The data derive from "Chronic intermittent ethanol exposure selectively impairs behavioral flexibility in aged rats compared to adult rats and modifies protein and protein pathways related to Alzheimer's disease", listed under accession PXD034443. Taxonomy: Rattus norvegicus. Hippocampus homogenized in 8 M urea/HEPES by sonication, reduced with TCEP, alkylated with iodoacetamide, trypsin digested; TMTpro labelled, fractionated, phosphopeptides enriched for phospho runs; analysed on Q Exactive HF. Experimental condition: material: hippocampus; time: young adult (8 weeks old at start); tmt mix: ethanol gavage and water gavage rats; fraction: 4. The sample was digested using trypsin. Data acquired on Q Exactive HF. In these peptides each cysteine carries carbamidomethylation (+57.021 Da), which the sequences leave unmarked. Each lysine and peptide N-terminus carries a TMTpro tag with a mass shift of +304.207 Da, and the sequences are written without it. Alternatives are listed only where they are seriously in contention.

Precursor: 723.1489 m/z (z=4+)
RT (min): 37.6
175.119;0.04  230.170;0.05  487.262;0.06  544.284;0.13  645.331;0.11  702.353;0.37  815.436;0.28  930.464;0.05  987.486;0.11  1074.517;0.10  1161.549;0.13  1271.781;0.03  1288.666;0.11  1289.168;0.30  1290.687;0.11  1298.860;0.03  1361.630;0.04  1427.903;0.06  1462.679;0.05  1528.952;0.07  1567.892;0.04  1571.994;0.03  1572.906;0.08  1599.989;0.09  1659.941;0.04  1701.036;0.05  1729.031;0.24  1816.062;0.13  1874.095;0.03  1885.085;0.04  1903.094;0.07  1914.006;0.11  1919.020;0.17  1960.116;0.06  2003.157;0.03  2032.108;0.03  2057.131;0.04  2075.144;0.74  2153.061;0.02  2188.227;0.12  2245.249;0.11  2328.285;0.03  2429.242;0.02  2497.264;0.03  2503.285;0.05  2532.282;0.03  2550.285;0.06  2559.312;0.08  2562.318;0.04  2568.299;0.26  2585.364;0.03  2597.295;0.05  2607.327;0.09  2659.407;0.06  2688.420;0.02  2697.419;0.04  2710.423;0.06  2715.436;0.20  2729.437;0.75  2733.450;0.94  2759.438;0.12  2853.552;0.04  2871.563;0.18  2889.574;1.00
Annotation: y1 = 175.12 | y4 = 487.26 | y5 = 544.28 | y6 = 645.33 | y7 = 702.35 | y8 = 815.44 | y9 = 930.46 | y10 = 987.49 | y11 = 1074.52 | y12 = 1161.55 | y14 = 1361.63 | y15 = 1462.68 | y18 = 2153.06 | b3 = 1298.86 | b4 = 1427.90 | b5 = 1528.95 | b6 = 1599.99 | b7 = 1729.03 | b8 = 1816.06 | b9 = 1903.09 | b10 = 1960.12 | b11 = 2075.14 | b12 = 2188.23 | b13 = 2245.25 | b9-H2O = 1885.09 | b11-H2O = 2057.13 | b14-H2O = 2328.29 | a6 = 1571.99 | a7 = 1701.04 | parent = 2889.57
Candidate: KKEETAESSGDLGTGPQSR
Confidence: high
Other possibilities: none close
Modifications: only the fixed ones
Precursor error: +0.1 ppm
Matched intensity: 51%
Cleavages seen: 15 of 18
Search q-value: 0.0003
Protein match: Solute carrier family 35, member F3 (Slc35f3, M0RA35)
Protein positions: 462-480
Species: Rattus norvegicus
Order not shown by the fragments: K2-E3, P16-S18